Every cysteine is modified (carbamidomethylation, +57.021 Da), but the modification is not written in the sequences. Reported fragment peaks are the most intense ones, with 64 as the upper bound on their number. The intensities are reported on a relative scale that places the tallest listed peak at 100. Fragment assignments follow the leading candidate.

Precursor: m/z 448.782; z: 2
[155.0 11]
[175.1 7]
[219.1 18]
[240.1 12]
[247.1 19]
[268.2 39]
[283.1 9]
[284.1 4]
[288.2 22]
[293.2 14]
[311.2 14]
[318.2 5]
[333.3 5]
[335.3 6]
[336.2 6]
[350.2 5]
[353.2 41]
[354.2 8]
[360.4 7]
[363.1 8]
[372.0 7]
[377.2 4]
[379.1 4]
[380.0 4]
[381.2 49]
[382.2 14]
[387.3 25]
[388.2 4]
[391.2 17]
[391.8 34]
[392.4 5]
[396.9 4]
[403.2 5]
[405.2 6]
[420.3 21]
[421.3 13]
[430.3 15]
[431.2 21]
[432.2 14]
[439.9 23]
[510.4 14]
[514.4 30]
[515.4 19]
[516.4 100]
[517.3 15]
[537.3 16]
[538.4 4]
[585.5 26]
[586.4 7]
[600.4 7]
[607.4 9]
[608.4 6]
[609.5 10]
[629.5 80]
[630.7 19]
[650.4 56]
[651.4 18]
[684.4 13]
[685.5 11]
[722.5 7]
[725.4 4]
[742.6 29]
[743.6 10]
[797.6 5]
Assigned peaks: [(175.1, "y1 +R"), (288.2, "y2 +L"), (387.3, "y3 +V"), (516.4, "y4 +E"), (629.5, "y5 +L"), (742.6, "y6 +L"), (372.0, "y6^2"), (420.3, "y7^2 +P"), (155.0, "b2 +GP"), (268.2, "b3 +L"), (381.2, "b4 +L"), (510.4, "b5 +E"), (609.5, "b6 +V"), (722.5, "b7 +L"), (439.9, "p-H2O^2"), (382.2, "b4 iso1"), (388.2, "y3 iso1"), (517.3, "y4 iso1"), (630.7, "y5 iso1"), (743.6, "y6 iso1")]
Putative IDs:
- GPLLEVLR	secure
Chemical formula: C41H73N11O11; Bond coverage: 7 of 7; From protein: Tetratricopeptide repeat protein (MXAN_3438, Q1D6T8); Position in protein: 1440-1447; Species: Myxococcus xanthus; Order not fixed by the main ion series: none

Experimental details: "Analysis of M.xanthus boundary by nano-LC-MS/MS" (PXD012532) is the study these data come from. Taxon: Myxococcus xanthus DK 1622. Sample details: strain: DK1622; material: colony cells from interaction zone; medium: CTT agar (1.5%); pairing: wild type with wild type (non-boundary); genotype: wild type. The digest was prepared with trypsin. Mass spectrometer: LTQ Orbitrap Velos. Fragmentation method: CID. MS2 resolution: low (0.5 m/z tolerance).